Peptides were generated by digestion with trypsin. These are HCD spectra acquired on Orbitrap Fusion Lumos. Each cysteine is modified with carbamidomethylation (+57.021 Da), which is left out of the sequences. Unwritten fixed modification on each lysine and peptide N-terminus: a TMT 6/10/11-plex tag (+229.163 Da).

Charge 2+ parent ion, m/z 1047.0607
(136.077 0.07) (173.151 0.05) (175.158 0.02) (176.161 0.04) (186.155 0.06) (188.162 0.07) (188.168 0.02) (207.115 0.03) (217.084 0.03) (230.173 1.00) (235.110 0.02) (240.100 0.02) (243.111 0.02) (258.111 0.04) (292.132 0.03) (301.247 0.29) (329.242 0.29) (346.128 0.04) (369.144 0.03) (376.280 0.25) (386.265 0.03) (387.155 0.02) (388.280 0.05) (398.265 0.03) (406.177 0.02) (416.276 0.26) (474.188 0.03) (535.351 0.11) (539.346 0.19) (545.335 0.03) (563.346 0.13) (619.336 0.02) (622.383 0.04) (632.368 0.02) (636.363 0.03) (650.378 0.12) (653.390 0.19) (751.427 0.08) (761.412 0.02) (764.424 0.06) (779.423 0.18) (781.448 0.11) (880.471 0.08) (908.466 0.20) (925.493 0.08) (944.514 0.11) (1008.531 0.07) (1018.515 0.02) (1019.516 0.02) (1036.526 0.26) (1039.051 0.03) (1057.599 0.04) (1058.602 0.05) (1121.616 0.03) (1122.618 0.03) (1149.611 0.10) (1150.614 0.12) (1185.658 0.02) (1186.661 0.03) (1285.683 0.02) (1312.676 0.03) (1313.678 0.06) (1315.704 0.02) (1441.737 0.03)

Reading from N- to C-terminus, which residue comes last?
K (lysine).

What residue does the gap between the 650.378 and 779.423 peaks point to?
The spacing comes out at 129.045. That corresponds to glutamate (E), residue mass 129.043.

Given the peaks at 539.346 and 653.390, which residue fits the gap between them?
The gap comes to 114.044. The residue that fits is asparagine (N), residue mass 114.043.

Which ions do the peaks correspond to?
y1 376.280, y2 539.346, y3 653.390, y4 781.448, y5 944.514, y6 1057.599, y7 1185.658, b1 329.242, b2 416.276, b3 563.346, b4 650.378, b5 779.423, b6 908.466, b7 1036.526, b8 1149.611, b9 1312.676, y3-NH3 636.363, y4-NH3 764.424, b2-H2O 398.265, b3-H2O 545.335, b4-H2O 632.368, b5-H2O 761.412, b7-H2O 1018.515, a1 301.247, a2 388.280, a3 535.351, a4 622.383, a5 751.427, a6 880.471, a7 1008.531, a8 1121.616, int(SF-CO) 207.115, int(SE) 217.084, int(SF) 235.110, int(EQ-H2O) 240.100, int(QN) 243.111, int(EQ) 258.111, int(YQ) 292.132, int(SEE) 346.128, int(EEQ-H2O) 369.144, int(EEQ) 387.155, int(YQN) 406.177, int(SEEQ) 474.188, immonium Y 136.077, tag ion 230.173, b7-H2O M+1 1019.516, y6 M+1 1058.602, a8 M+1 1122.618, b8 M+1 1150.614, y7 M+1 1186.661

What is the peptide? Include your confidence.
VSFSEEQLYQNYK (high)

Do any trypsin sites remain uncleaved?
None present.

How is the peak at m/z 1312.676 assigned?
The signal at m/z 1312.676 is annotated b9: the first 9 residues (VSFSEEQLY), charge 1+.

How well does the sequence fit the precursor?
The calculated m/z equals 1047.0514; accordingly, the error equals +8.9 ppm.

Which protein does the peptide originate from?
Large ribosomal subunit protein uL1 (rplA, B8G1V1), residues 178 to 190.